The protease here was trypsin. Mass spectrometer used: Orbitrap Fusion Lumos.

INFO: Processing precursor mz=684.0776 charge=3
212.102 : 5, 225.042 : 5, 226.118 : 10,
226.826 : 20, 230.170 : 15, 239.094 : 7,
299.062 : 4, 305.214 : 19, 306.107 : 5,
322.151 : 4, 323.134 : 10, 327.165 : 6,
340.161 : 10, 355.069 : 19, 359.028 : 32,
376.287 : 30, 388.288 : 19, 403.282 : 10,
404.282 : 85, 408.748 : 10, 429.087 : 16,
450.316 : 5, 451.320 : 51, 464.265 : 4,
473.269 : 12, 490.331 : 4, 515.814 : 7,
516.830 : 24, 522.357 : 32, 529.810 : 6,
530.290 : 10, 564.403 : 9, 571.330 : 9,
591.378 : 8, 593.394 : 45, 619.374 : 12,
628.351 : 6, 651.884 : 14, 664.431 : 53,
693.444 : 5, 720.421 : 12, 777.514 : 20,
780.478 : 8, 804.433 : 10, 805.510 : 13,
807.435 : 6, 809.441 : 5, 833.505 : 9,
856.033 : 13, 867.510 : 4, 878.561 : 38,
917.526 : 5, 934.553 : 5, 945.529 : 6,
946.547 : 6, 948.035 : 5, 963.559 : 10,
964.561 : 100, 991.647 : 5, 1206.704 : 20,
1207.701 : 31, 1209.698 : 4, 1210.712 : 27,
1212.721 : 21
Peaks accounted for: y1+ +K(+304.21) at 451.320; y2+ +A at 522.357; y3+ +A at 593.394; y4+ +A at 664.431; y5+ +I at 777.514; y6+ +T at 878.561; y7+ +I at 991.647; y10++ +GK(+304.21)E at 805.510; y11++ +T at 856.033; b2+ +NP at 212.102; b3+ +Q at 340.161; b7++ at 530.290; b3-H2O+ at 322.151; b3-NH3+ at 323.134; b9-H2O++ at 628.351; int(PQT) at 327.165; int(TGK(+304.21)) at 591.378; int(GK(+304.21)E) at 619.374; int(TGK(+304.21)E) at 720.421; int(PQTGK(+304.21)E) at 945.529; whole tag at 305.214
Proposed peptides:
#1 NPQTGK(+304.21)EITIAAAK(+304.21) (confidence 0.99)
Formula: C78[13C]14H158N20[15N]4O27; Calculated monoisotopic mass: 2049.2079 Da; Error: +1.5 ppm; Matched intensity: 36%; Backbone bonds with an ion: 10 of 13; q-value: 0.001; Measured neutral mass: 2049.211 Da